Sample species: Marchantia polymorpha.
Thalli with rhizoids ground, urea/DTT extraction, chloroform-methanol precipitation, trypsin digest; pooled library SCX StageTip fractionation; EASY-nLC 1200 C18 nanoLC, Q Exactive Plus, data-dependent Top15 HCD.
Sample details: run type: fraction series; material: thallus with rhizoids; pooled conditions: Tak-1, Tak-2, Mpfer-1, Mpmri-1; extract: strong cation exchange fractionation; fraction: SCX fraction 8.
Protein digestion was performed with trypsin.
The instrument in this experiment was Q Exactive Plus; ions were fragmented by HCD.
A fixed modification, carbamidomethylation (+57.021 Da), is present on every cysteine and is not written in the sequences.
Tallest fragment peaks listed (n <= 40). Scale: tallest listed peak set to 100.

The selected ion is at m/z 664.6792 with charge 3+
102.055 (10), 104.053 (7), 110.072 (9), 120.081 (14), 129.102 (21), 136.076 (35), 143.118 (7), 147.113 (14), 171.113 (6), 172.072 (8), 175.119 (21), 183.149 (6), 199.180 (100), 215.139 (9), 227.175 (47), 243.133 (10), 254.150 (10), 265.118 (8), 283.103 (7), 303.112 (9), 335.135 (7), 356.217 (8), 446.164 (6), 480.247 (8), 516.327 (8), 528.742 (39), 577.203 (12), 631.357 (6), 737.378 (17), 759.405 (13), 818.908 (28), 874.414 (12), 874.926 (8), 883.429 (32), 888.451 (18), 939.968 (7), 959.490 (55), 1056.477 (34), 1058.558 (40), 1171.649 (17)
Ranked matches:
1) LLEYGNMLVAEQDNVKR (secure, 99%)
Formula: C86H142N24O28S
Calculated monoisotopic mass: 1991.0146 Da
Mass error: +0.6 ppm
Share of listed intensity explained: 73%
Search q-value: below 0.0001
Neutral mass: 1991.016 Da
Residues the ladder does not order: G5-M7, N14-K16
Annotation: 199.18 (a2), 959.49 (y8), 227.18 (b2), 1058.56 (y9), 136.08 (immonium Y), 883.43 (y15++), 818.91 (y14++), 175.12 (y1), 888.45 (y7), 1171.65 (y10), 737.38 (y13++), 759.41 (y6), 102.06 (immonium E), 243.13 (internal-LE), 215.14 (internal-LE-CO), 303.11 (internal-GNM), 356.22 (b3), 480.25 (y8++), 516.33 (y4), 172.07 (internal-GN), 104.05 (immonium M), 335.14 (internal-YGN), 939.97 (y16++), 143.12 (internal-VA-CO), 171.11 (internal-VA), 631.36 (y5)